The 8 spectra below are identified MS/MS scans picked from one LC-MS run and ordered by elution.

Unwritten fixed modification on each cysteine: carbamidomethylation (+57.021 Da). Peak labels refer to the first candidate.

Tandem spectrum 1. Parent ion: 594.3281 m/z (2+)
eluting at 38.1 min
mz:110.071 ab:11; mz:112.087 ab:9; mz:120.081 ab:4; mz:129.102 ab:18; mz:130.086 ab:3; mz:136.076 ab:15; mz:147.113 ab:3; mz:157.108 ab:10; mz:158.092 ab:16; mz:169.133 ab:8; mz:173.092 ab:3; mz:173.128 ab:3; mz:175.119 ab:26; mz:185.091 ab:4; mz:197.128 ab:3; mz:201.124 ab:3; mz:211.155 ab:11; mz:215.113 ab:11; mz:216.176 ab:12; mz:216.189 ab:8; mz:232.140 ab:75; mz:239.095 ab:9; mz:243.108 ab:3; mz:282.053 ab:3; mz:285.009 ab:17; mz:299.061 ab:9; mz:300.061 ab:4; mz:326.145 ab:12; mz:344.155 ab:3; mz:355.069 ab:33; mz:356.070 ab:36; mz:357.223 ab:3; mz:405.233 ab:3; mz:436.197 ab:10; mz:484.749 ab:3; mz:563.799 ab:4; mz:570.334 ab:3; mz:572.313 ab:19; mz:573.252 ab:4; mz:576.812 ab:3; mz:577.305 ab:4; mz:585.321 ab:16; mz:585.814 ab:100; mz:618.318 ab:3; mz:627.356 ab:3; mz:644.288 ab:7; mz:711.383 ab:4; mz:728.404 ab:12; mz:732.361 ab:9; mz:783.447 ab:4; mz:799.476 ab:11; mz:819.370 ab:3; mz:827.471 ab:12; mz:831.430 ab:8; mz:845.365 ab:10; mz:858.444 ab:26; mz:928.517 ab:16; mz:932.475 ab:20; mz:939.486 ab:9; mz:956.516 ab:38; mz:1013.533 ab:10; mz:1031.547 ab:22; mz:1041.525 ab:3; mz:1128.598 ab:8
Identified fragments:
175.12 y1
232.14 y2
618.32 y6
732.36 y7
831.43 y8
932.48 y9
1031.55 y10
357.22 b3
570.33 b5
627.36 b6
728.40 b7
827.47 b8
956.52 b9
1013.53 b10
157.11 y1-H2O
158.09 y1-NH3
215.11 y2-NH3
344.16 y3-NH3
711.38 b7-NH3
405.23 b8-H2O++
939.49 b9-NH3
799.48 a8
928.52 a9
585.32 precursor-H2O++
585.81 precursor-NH3++
173.13 internal-VT-CO
201.12 internal-VT
112.09 immonium R-NH3
Candidates:
#1 RVTVNGTVEGR (prob. 99%)
Formula: C48H86N18O17; Theoretical neutral mass: 1186.6418 Da; Measured neutral mass: 1186.642 Da

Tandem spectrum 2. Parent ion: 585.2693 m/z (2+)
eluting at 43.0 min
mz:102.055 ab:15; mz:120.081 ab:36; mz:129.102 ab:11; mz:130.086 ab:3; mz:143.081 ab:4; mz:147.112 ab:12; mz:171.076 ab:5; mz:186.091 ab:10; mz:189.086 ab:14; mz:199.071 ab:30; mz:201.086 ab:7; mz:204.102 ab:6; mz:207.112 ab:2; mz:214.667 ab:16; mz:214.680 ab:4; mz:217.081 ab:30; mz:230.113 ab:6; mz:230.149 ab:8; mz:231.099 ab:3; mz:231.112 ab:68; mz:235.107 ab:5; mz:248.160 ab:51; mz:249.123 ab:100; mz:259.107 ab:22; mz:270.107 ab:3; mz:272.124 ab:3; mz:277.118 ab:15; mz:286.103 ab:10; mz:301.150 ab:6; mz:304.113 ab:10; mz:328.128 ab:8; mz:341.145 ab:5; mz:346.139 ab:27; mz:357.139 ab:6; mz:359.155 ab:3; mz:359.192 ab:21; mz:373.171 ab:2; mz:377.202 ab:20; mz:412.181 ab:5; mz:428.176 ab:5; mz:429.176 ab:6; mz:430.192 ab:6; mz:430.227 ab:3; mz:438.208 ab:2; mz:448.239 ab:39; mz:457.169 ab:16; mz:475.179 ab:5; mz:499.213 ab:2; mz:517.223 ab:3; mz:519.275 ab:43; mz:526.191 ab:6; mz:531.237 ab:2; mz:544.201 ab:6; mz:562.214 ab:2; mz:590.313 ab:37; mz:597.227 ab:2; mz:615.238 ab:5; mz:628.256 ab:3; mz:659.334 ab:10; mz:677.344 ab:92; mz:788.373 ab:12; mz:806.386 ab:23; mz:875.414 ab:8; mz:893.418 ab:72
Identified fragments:
147.11 y1
248.16 y2
377.20 y3
448.24 y4
519.28 y5
590.31 y6
677.34 y7
806.39 y8
893.42 y9
277.12 b2
129.10 y1-H2O
130.09 y1-NH3
230.15 y2-H2O
359.19 y3-H2O
430.23 y4-H2O
659.33 y7-H2O
788.37 y8-H2O
875.41 y9-H2O
438.21 y9-H2O++
259.11 b2-H2O
346.14 b3-H2O
475.18 b4-H2O
562.21 b5-H2O
102.06 a1
249.12 a2
143.08 internal-AA
189.09 internal-SE-CO
199.07 internal-SE-H2O
201.09 internal-AE
207.11 internal-FS-CO
217.08 internal-SE
230.11 internal-SAA
231.10 internal-ET
235.11 internal-FS
272.12 internal-AAE
286.10 internal-SES-H2O
301.15 internal-SAAA
304.11 internal-SES
359.16 internal-ESAA
373.17 internal-AAET
120.08 immonium F
Candidates:
#1 EFSESAAAETK (prob. 99%)
Formula: C49H76N12O21; Theoretical neutral mass: 1168.5248 Da; Measured neutral mass: 1168.524 Da

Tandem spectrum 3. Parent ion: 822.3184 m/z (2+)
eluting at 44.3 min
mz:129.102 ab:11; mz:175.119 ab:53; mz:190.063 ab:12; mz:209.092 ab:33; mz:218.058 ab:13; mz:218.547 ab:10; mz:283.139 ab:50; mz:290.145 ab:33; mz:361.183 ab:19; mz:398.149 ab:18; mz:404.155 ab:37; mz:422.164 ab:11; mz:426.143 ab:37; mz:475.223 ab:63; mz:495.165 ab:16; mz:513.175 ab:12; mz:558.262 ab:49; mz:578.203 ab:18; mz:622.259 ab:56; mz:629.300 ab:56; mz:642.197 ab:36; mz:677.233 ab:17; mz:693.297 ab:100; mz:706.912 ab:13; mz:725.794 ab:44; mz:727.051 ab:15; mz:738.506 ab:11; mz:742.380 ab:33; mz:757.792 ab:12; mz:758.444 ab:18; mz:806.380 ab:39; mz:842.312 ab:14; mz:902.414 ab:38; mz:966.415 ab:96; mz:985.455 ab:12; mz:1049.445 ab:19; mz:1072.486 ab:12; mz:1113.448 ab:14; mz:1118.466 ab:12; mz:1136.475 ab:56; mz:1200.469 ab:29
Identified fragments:
175.12 y1
290.15 y2
361.18 y3
475.22 y4
622.26 y5
693.30 y6
806.38 y7
966.42 y8
1113.45 y9
1200.47 y10
757.79 y13++
558.26 y5-CH4SO
629.30 y6-CH4SO
742.38 y7-CH4SO
902.41 y8-CH4SO
1049.45 y9-CH4SO
1136.48 y10-CH4SO
725.79 y13-CH4SO++
209.09 b2-H2O
426.14 b4-H2O
513.18 b5-H2O
190.06 internal-GC-CO
218.06 internal-GC
Candidates:
#1 EPGCSM[+15.9949]CLAM[+15.9949]NADR (prob. 99%)
Formula: C61H102N20O25S4; Theoretical neutral mass: 1642.6208 Da; Measured neutral mass: 1642.622 Da

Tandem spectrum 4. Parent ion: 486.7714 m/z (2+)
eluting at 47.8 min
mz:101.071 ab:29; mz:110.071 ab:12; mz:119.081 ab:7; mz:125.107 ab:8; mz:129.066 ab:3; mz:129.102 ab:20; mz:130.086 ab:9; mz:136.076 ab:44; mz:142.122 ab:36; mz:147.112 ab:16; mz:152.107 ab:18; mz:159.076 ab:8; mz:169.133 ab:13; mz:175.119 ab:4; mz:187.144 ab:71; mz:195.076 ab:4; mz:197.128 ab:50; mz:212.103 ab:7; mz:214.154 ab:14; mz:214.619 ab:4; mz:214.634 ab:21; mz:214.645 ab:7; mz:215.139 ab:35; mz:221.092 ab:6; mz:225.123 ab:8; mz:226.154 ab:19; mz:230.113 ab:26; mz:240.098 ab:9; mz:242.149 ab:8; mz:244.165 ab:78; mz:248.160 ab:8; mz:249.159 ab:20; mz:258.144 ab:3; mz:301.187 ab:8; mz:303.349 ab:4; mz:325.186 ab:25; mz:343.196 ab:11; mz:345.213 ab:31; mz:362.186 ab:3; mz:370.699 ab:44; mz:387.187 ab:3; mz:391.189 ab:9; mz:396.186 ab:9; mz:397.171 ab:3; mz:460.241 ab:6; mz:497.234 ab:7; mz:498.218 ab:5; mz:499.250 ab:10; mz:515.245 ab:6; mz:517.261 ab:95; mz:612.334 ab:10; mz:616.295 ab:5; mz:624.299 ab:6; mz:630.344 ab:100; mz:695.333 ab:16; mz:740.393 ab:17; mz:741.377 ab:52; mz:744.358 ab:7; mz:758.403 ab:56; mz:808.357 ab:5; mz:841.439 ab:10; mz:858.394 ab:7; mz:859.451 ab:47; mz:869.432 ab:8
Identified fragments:
147.11 y1
244.17 y2
345.21 y3
460.24 y4
517.26 y5
630.34 y6
758.40 y7
859.45 y8
215.14 b2
343.20 b3
129.10 y1-H2O
130.09 y1-NH3
226.15 y2-H2O
499.25 y5-H2O
612.33 y6-H2O
740.39 y7-H2O
741.38 y7-NH3
370.70 y7-H2O++
841.44 y8-H2O
197.13 b2-H2O
325.19 b3-H2O
187.14 a2
212.10 internal-TQ-H2O
214.15 internal-QL-CO
230.11 internal-TQ
242.15 internal-QL
387.19 internal-LGDT
101.07 immonium Q
Candidates:
#1 LTQLGDTPK (prob. 99%)
Formula: C42H73N11O15; Theoretical neutral mass: 971.5288 Da; Measured neutral mass: 971.528 Da

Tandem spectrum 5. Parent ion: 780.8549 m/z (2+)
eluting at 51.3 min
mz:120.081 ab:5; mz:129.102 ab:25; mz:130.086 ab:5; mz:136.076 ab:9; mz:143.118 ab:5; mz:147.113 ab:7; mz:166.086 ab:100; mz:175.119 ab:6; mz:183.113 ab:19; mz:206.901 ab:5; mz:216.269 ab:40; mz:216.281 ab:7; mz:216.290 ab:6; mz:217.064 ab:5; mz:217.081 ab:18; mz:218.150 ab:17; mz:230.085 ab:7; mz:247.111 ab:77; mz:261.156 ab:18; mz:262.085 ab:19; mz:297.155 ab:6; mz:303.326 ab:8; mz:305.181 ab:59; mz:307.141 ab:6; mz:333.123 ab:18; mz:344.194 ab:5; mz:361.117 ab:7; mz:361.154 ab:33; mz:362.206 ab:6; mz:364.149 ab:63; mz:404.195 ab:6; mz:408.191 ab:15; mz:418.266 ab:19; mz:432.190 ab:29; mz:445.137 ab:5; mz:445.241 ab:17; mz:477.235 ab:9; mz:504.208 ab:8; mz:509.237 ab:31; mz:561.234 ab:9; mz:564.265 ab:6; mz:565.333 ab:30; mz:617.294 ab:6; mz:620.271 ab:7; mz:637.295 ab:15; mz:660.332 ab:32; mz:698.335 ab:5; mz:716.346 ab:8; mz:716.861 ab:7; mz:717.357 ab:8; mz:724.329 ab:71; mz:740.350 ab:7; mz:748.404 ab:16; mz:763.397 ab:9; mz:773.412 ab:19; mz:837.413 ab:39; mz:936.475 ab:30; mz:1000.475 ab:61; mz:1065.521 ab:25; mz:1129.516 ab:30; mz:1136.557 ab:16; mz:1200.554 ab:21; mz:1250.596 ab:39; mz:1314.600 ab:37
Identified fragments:
147.11 y1
261.16 y2
408.19 y3
509.24 y4
637.30 y5
724.33 y6
837.41 y7
1000.48 y8
1129.52 y9
1200.55 y10
1314.60 y11
247.11 b2
361.15 b3
432.19 b4
561.23 b5
129.10 y1-H2O
130.09 y1-NH3
344.19 y3-CH4SO
445.24 y4-CH4SO
620.27 y5-NH3
660.33 y6-CH4SO
773.41 y7-CH4SO
936.48 y8-CH4SO
1065.52 y9-CH4SO
1136.56 y10-CH4SO
1250.60 y11-CH4SO
183.11 b2-CH4SO
297.16 b3-CH4SO
404.20 a4
333.12 internal-M[+15.9949]NA
364.15 internal-AEY
477.24 internal-AEYL
136.08 immonium Y
Candidates:
#1 VM[+15.9949]NAEYLSQTM[+15.9949]NK (prob. 99%)
Formula: C64H105N17O24S2; Theoretical neutral mass: 1559.6960 Da; Measured neutral mass: 1559.695 Da

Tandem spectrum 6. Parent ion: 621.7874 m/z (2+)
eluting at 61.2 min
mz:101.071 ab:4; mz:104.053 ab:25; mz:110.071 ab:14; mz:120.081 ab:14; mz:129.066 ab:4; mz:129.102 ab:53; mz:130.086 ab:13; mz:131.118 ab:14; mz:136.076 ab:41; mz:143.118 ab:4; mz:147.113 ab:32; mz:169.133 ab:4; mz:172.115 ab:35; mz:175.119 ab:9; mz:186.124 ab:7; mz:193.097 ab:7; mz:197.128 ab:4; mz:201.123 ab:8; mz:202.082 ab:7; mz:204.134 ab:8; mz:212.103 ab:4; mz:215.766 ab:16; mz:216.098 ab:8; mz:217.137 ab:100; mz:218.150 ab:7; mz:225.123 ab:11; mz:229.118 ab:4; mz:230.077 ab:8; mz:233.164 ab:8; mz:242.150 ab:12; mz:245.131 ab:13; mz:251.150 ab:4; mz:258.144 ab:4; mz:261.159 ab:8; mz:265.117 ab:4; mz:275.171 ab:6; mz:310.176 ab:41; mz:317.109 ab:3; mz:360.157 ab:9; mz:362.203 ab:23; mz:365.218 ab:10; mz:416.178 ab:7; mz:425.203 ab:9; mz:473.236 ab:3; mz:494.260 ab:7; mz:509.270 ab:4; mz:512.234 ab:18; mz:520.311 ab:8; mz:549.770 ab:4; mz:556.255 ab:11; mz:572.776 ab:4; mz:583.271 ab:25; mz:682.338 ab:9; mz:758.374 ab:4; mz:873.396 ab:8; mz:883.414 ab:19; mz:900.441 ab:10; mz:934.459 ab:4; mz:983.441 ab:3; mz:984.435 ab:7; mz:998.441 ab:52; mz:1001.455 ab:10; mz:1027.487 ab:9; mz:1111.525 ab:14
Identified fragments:
147.11 y1
310.18 y2
425.20 y3
512.23 y4
583.27 y5
682.34 y6
883.41 y8
998.44 y9
1111.53 y10
245.13 b2
360.16 b3
129.10 y1-H2O
130.09 y1-NH3
217.14 a2
201.12 internal-LD-CO
202.08 internal-SN
229.12 internal-LD
258.14 internal-VAS
317.11 internal-DSN
416.18 internal-DSNV
104.05 immonium M
136.08 immonium Y
Candidates:
#1 MLDSNVASDYK (prob. 99%)
Formula: C52H83N13O20S; Theoretical neutral mass: 1241.5598 Da; Measured neutral mass: 1241.560 Da

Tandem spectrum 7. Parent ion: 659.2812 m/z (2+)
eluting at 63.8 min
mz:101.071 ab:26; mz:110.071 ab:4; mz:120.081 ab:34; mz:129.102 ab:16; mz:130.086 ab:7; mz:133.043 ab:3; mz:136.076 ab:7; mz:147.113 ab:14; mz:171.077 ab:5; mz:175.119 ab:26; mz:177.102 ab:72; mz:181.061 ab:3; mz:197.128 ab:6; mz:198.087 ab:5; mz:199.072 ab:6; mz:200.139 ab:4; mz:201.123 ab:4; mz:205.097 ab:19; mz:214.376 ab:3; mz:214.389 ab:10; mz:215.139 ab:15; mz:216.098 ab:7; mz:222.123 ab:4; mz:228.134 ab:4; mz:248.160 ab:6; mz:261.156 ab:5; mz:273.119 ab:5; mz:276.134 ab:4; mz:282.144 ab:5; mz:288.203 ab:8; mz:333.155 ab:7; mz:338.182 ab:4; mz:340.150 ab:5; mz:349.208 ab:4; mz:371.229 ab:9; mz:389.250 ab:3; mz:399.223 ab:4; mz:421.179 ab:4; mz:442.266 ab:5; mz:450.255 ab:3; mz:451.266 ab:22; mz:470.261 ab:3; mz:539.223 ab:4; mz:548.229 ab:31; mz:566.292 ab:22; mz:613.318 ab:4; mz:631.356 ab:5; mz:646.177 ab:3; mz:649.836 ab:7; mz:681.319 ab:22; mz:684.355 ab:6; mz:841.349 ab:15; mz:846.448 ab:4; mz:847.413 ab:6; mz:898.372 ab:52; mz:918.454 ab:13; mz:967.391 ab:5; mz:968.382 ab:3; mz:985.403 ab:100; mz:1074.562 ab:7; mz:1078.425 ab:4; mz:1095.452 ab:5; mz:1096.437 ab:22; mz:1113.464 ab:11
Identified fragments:
175.12 y1
288.20 y2
451.27 y3
566.29 y4
681.32 y5
841.35 y6
421.18 y6++
898.37 y7
985.40 y8
1113.46 y9
205.10 b2
333.16 b3
967.39 y8-H2O
968.38 y8-NH3
1095.45 y9-H2O
1096.44 y9-NH3
548.23 y9-H2O++
177.10 a2
198.09 internal-QS-H2O
216.10 internal-QS
273.12 internal-QSG
276.13 internal-FQ
101.07 immonium Q
120.08 immonium F
133.04 immonium C(cam)
136.08 immonium Y
Candidates:
#1 GFQSGCDDYIR (prob. 99%)
Formula: C55H80N16O20S; Theoretical neutral mass: 1316.5456 Da; Measured neutral mass: 1316.548 Da

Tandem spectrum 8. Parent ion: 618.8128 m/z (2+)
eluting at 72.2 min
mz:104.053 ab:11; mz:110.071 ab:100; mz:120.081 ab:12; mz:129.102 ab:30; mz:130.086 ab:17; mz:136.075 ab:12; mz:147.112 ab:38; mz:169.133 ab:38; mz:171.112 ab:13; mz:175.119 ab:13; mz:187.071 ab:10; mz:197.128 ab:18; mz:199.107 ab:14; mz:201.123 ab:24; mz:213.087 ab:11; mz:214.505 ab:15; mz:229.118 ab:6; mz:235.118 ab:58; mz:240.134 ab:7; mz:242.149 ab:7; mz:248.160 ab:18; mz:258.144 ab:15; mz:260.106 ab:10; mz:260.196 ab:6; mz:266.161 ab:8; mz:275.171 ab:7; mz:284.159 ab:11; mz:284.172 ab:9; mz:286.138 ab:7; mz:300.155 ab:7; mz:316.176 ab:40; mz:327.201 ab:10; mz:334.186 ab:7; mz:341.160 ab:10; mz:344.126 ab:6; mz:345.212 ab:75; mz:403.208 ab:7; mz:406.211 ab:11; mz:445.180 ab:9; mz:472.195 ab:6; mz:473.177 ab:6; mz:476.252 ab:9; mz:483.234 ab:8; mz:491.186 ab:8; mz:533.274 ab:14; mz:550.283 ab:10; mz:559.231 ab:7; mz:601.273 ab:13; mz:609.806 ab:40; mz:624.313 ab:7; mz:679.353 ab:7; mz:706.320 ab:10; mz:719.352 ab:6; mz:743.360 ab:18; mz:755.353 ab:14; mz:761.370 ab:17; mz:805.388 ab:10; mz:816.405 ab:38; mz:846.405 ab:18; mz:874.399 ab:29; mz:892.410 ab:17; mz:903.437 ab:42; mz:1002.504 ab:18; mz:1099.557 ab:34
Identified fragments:
147.11 y1
248.16 y2
345.21 y3
476.25 y4
533.27 y5
719.35 y6
816.41 y7
903.44 y8
1002.50 y9
1099.56 y10
550.28 y10++
235.12 b2
334.19 b3
761.37 b7
892.41 b8
129.10 y1-H2O
130.09 y1-NH3
327.20 y3-H2O
316.18 b3-H2O
403.21 b4-H2O
743.36 b7-H2O
874.40 b8-H2O
609.81 precursor-H2O++
169.13 internal-PV-CO
171.11 internal-PT-CO
197.13 internal-PV
199.11 internal-PT
284.16 internal-PVS
341.16 internal-PWG
624.31 internal-PVSPWG
104.05 immonium M
110.07 immonium H
Candidates:
#1 HPVSPWGMPTK (prob. 99%)
Formula: C57H85N15O14S; Theoretical neutral mass: 1235.6121 Da; Measured neutral mass: 1235.611 Da

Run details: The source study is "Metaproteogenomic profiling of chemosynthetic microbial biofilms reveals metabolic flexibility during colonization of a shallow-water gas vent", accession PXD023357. Experimental condition: organism: microbial mat metagenome (Epsilon- and Gammaproteobacteria); material: filamentous microbial biofilm; setting: shallow-water marine gas vent, about 3 m depth; extract: total protein, Laemmli buffer and urea, in-gel trypsin digest; method: label-free nanoLC-MS/MS, C18, Q Exactive HF, data-dependent acquisition. The peptides come from proteins digested with trypsin.